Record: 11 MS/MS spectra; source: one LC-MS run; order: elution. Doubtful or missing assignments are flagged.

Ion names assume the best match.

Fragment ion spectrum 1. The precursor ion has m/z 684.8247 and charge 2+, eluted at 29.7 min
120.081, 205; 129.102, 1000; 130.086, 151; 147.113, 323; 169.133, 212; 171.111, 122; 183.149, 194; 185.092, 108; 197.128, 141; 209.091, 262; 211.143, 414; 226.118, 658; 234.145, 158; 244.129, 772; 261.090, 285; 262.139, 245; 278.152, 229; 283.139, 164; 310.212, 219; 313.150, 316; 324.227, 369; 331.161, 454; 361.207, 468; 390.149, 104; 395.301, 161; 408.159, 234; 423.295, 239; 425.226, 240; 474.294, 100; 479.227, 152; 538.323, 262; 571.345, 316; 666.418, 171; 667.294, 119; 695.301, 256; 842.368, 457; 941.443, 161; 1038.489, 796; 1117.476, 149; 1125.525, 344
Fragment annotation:
  147.113 y1 +K
  234.145 y2 +S
  479.227 y4 +NM
  695.301 y6 +SE
  842.368 y7 +F
  941.443 y8 +V
  1038.489 y9 +P
  1125.525 y10 +S
  244.129 b2 +DK
  331.161 b3 +S
  129.102 y1-H2O
  130.086 y1-NH3
  226.118 b2-H2O
  313.150 b3-H2O
  169.133 PV-CO internal
  185.092 SP internal
  197.128 PV internal
  120.081 imm. F
ID: DKSPVFSENMSK
Reliability: 0.99
Modified residues: none | Mass error: -3.1 ppm

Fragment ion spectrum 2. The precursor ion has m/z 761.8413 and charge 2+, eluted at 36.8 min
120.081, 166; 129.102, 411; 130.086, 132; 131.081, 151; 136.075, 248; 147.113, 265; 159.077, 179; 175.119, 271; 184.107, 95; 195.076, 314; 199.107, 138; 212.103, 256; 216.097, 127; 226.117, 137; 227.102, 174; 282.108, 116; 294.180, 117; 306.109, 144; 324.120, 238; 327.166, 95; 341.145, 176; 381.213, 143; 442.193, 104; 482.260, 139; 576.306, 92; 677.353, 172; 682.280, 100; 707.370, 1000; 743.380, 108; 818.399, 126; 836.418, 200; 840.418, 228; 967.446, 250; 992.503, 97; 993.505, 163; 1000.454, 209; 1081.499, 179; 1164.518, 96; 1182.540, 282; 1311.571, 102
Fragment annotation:
  147.113 y1 +K
  294.180 y2 +F
  381.213 y3 +S
  482.260 y4 +T
  707.370 y6 +PQ
  836.418 y7 +E
  967.446 y8 +M
  1081.499 y9 +N
  1182.540 y10 +T
  1311.571 y11 +E
  212.103 b2 +NP
  341.145 b3 +E
  442.193 b4 +T
  129.102 y1-H2O
  130.086 y1-NH3
  818.399 y7-H2O
  1164.518 y10-H2O
  195.076 b2-NH3
  324.120 b3-NH3
  184.107 a2
  199.107 PE-CO internal
  216.097 TN internal
  226.117 PQ internal
  227.102 PE internal
  327.166 PQT internal
  120.081 imm. F
ID: NPETNMEPQTSFK
Reliability: 0.99
Modified residues: none | Mass error: -5.8 ppm
Probably mixed in: SASDYC(cam)YTSLNSR (2+), giving b2 159.077, y1 175.119, y5 576.306, y6 677.353, y7 840.418, y8 1000.454

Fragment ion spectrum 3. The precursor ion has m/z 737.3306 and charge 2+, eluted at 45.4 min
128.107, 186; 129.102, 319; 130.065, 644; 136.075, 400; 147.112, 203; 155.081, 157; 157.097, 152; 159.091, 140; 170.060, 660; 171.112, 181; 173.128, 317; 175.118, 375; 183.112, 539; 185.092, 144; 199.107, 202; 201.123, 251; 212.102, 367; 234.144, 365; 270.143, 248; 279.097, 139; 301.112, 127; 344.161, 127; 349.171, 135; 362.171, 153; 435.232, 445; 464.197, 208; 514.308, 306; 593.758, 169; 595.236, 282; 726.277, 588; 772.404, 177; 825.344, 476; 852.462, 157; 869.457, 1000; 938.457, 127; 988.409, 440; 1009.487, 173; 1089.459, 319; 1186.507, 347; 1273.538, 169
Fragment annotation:
  147.112 y1 +K
  234.144 y2 +S
  349.171 y3 +D
  464.197 y4 +D
  595.236 y5 +M
  726.277 y6 +M
  825.344 y7 +V
  988.409 y8 +Y
  1089.459 y9 +T
  1186.507 y10 +P
  593.758 y10++
  1273.538 y11 +S
  201.123 b2 +VT
  129.102 y1-H2O
  183.112 b2-H2O
  270.143 b3-H2O
  173.128 a2
  157.097 SP-CO internal
  171.112 PT-CO internal
  185.092 SP internal
  199.107 PT internal
  344.161 PTY-H2O internal
  362.171 PTY internal
  136.075 imm. Y
ID: VTSPTYVMMDDSK
Reliability: 0.99
Modified residues: none | Mass error: -4.1 ppm

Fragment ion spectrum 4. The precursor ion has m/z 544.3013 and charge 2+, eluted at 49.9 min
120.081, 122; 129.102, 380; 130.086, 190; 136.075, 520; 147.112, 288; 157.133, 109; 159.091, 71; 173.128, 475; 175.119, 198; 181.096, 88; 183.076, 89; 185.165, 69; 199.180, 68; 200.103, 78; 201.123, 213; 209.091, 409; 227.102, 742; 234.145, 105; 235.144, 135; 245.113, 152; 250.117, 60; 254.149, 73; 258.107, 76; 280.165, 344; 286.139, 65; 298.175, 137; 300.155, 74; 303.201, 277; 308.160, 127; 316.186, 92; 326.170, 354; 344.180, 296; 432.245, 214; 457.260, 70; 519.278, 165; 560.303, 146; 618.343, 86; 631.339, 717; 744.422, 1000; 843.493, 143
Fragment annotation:
  147.112 y1 +K
  303.201 y3 +GV
  432.245 y4 +E
  560.303 y5 +Q
  631.339 y6 +A
  744.422 y7 +L
  843.493 y8 +V
  245.113 b2 +(ac)-TT
  344.180 b3 +V
  457.260 b4 +L
  129.102 y1-H2O
  130.086 y1-NH3
  227.102 b2-H2O
  326.170 b3-H2O
  316.186 a3
  173.128 TV-CO internal
  200.103 AQ internal
  201.123 TV internal
  258.107 QE internal
  286.139 EGV internal
ID: (ac)-TTVLAQEGVK
Reliability: 0.99
Modified residues: acetylation on the N-terminus | Mass error: -3.7 ppm

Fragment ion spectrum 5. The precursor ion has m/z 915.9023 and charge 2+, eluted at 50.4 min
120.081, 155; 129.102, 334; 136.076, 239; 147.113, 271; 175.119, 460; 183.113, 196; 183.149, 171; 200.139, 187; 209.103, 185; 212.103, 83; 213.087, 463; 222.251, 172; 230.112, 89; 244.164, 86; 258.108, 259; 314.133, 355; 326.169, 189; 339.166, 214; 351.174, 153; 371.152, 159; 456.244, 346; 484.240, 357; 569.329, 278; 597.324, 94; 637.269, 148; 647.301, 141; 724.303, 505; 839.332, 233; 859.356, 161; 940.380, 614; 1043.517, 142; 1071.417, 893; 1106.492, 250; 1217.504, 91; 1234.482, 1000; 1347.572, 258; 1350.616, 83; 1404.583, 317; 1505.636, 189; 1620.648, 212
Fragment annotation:
  175.119 y1 +R
  637.269 y6
  724.303 y7 +S
  839.332 y8 +D
  940.380 y9 +T
  1071.417 y10 +M
  1234.482 y11 +Y
  1347.572 y12 +L
  1404.583 y13 +G
  1505.636 y14 +T
  1620.648 y15 +D
  859.356 y16++ +P
  326.169 b3 +LPD
  484.240 b5 +TG
  597.324 b6 +L
  183.149 a2
  456.244 a5
  569.329 a6
  213.087 PD internal
  314.133 PDT internal
  647.301 PDTGLY internal
  136.076 imm. Y
ID: LPDTGLYMTDSGTGSC(cam)R
Reliability: 0.99
Modified residues: carbamidomethylation on C16 | Mass error: -1.3 ppm

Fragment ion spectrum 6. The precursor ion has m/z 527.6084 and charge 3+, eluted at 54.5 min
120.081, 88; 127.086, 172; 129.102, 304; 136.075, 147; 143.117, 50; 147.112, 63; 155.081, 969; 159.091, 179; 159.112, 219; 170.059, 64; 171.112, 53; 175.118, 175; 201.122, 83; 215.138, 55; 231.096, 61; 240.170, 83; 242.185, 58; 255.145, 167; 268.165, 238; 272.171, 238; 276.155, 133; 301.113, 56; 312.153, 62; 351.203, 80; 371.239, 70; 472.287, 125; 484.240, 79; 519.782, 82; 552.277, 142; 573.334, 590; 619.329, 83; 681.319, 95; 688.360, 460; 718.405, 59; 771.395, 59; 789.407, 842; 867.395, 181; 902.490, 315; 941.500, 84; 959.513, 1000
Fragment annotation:
  276.155 y2 +KE
  619.329 y5 +TEI
  718.405 y6 +V
  136.075 imm. Y
ID: YGGSTVAAGVVTEIKE
Reliability: 0.60
Other candidates: none of these - 0.40

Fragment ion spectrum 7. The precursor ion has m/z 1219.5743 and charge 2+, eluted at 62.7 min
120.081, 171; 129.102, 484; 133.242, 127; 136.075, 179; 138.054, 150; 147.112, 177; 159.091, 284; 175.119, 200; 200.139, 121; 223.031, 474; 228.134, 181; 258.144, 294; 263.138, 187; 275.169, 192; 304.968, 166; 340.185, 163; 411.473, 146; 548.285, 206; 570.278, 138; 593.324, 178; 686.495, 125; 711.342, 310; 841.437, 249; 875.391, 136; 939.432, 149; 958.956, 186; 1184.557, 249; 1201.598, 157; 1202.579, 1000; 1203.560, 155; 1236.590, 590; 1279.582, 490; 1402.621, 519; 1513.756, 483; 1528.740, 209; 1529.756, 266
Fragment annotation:
  147.112 y1 +K
  275.169 y2 +Q
  548.285 y4 +SW
  711.342 y5 +Y
  1236.590 y10
  570.278 b5
  841.437 b8 +SAI
  1202.579 b11 +EMT
  129.102 y1-H2O
  258.144 y2-NH3
  1184.557 b11-H2O
  340.185 PIE internal
  136.075 imm. Y
  159.091 imm. W
ID: KPQESSAIEMTPIEADYSWQK
Reliability: 0.90
Modified residues: none | Mass error: -5.4 ppm

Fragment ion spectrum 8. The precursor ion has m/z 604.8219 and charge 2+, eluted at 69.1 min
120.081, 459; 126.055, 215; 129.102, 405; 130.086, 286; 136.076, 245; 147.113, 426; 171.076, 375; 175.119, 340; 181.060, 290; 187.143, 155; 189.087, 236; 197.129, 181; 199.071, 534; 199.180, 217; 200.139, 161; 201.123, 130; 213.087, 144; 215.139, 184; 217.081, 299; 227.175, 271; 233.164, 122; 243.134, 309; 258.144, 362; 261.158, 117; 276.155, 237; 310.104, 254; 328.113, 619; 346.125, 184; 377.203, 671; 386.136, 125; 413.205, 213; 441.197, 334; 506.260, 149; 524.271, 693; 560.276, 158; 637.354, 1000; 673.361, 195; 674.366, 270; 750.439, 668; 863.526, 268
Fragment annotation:
  147.113 y1 +K
  276.155 y2 +E
  377.203 y3 +T
  524.271 y4 +F
  637.354 y5 +L
  750.439 y6 +L
  863.526 y7 +L
  217.081 b2 +ES
  346.125 b3 +E
  129.102 y1-H2O
  130.086 y1-NH3
  258.144 y2-H2O
  506.260 y4-H2O
  199.071 b2-H2O
  328.113 b3-H2O
  441.197 b4-H2O
  189.087 a2
  199.180 LL-CO internal
  215.139 EL-CO internal
  227.175 LL internal
  233.164 LF-CO internal
  243.134 EL internal
  261.158 LF internal
  120.081 imm. F
ID: ESELLLFTEK
Reliability: 0.99
Modified residues: none | Mass error: -3.6 ppm

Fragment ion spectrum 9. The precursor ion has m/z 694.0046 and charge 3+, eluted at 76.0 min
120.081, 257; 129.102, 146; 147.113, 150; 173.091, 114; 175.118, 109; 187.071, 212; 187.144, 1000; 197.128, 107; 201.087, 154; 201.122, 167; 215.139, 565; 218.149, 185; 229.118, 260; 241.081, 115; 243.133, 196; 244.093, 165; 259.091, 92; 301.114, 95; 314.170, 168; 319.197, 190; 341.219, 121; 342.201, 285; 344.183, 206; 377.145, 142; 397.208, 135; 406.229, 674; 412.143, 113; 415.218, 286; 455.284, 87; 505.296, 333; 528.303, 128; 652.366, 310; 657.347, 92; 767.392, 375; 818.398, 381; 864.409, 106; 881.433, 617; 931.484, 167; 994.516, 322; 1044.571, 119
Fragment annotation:
  147.113 y1 +K
  218.149 y2 +A
  319.197 y3 +T
  406.229 y4 +S
  505.296 y5 +V
  652.366 y6 +F
  767.392 y7 +D
  881.433 y8 +N
  994.516 y9 +L
  215.139 b2 +TL
  344.183 b3 +E
  415.218 b4 +A
  528.303 b5 +L
  657.347 b6 +E
  129.102 y1-H2O
  201.122 y2-NH3
  864.409 y8-NH3
  197.128 b2-H2O
  397.208 b4-H2O
  187.144 a2
  173.091 TA internal
  187.071 EG internal
  201.087 EA internal
  241.081 EE-H2O internal
  243.133 LE internal
  244.093 EGG internal
  259.091 EE internal
  301.114 EGGG internal
  314.170 LEA internal
  377.145 NDF internal
  120.081 imm. F
ID: TLEALEEGGGELNDFVSTAK
Reliability: 0.99
Modified residues: none | Mass error: -4.2 ppm
Probably mixed in: DLILLGATAVEDR (2+), giving y1 175.118, b2 229.118, b3 342.201, b4 455.284, y8 818.398, y9 931.484, y10 1044.571

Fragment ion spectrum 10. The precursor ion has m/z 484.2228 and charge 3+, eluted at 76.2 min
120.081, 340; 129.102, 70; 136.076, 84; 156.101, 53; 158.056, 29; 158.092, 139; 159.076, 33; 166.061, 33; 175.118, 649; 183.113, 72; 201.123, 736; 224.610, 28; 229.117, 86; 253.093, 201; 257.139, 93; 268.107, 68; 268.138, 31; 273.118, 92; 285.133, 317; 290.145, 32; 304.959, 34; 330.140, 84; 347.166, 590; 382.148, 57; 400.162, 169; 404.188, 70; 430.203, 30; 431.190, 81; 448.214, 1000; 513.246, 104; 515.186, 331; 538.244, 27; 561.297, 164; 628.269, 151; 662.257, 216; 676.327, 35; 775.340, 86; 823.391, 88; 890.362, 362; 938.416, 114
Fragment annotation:
  175.118 y1 +R
  290.145 y2 +D
  347.166 y3 +G
  448.214 y4 +T
  224.610 y4++
  561.297 y5 +I
  676.327 y6 +D
  823.391 y7 +F
  938.416 y8 +D
  538.244 y9++ +H
  229.117 b2 +DL
  513.246 b4 +FH
  628.269 b5 +D
  775.340 b6 +F
  890.362 b7 +D
  158.092 y1-NH3
  273.118 y2-NH3
  330.140 y3-NH3
  430.203 y4-H2O
  431.190 y4-NH3
  201.123 a2
  159.076 TG internal
  253.093 HD internal
  257.139 FH-CO internal
  285.133 FH internal
  400.162 FHD internal
  515.186 HDFD internal
  120.081 imm. F
ID: DLFHDFDITGDR
Reliability: 0.99
Modified residues: none | Mass error: -4.1 ppm

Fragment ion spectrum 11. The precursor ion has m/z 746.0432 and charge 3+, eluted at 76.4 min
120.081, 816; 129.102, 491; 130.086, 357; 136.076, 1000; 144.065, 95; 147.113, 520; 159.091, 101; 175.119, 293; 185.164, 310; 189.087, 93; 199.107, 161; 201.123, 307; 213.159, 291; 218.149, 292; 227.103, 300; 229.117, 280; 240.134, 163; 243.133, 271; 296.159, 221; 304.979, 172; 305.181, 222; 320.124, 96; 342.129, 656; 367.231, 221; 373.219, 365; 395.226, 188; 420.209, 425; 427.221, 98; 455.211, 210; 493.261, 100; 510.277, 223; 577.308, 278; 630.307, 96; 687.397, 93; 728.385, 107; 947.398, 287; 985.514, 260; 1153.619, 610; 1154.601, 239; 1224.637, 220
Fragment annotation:
  175.119 y1 +R
  373.219 y3 +PT
  510.277 y4 +H
  728.385 y6 +AF
  985.514 y9 +SGL
  493.261 y9++
  1153.619 y11 +PA
  577.308 y11++
  1224.637 y12 +A
  189.087 a2
  240.134 APA internal
  342.129 PED internal
  455.211 PEDI internal
  120.081 imm. F
ID: DTPEDIVLEAPASGLAFHPTR
Reliability: 0.90
Modified residues: none | Mass error: -4.2 ppm

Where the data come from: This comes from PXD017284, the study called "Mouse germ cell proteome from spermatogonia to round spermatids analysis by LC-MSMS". Source species: Mus musculus. Sample details: material: male germ cells; time: round spermatids; fraction: fraction 1. The digestion used trypsin. Peptides were fragmented with HCD and the spectra were recorded on Q Exactive HF.